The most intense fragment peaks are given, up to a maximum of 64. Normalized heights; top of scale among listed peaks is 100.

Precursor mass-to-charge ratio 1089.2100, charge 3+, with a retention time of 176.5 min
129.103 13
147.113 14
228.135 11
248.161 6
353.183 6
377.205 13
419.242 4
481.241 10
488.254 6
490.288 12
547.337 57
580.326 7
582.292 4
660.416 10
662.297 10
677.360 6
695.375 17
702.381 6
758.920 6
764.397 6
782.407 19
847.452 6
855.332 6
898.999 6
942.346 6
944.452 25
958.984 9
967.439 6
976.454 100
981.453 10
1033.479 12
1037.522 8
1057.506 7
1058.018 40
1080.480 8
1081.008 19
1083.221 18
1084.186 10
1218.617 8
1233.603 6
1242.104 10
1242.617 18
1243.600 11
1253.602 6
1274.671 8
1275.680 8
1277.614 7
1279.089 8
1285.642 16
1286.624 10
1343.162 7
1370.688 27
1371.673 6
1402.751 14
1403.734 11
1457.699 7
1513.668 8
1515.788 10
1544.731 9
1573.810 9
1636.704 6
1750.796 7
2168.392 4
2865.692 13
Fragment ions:
  147.113 y1 +K
  547.337 y4 +PFR
  660.416 y5 +I
  1275.680 y11
  1403.734 y12 +Q
  702.381 y12(2+)
  758.920 y13(2+) +I
  1242.617 y22(2+)
  353.183 b4
  481.241 b5 +Q
  582.292 b6 +T
  695.375 b7 +L
  782.407 b8 +S
  1636.704 b16
  129.103 y1-H2O
  1233.603 y22-H2O(2+)
  1277.614 y23-NH3(2+)
  677.360 b7-H2O
  764.397 b8-H2O
  1033.479 b11-NH3
  1083.221 p-H2O(3+)
Suggested sequence: PGPTQTLSPNGENNNDIIQDNN[Deamidated]GTIIPFRK
Match confidence: 35%
Close rivals: PGPTQTLSPN[Deamidated]GENNNDIIQDNNGTIIPFRK 15%; PGPTQTLSPNGENNNDIIQDN[Deamidated]NGTIIPFRK 10%; PGPTQTLSPNGENNNDIIQDNNGTIIPFRK selected as M+1 10%; anything else 30%
Further peaks fit a co-eluting peptide: INPYM[Oxidation]SSPC[Carbamidomethyl]HIEMILTEK [z=2] - b2 228.135, y3 377.205, b4 488.254, y4 490.288, y11 1370.688

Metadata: The sample was prepared from Homo sapiens. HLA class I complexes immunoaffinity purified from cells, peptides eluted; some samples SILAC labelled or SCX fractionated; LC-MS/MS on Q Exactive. Precursor fragmentation: HCD.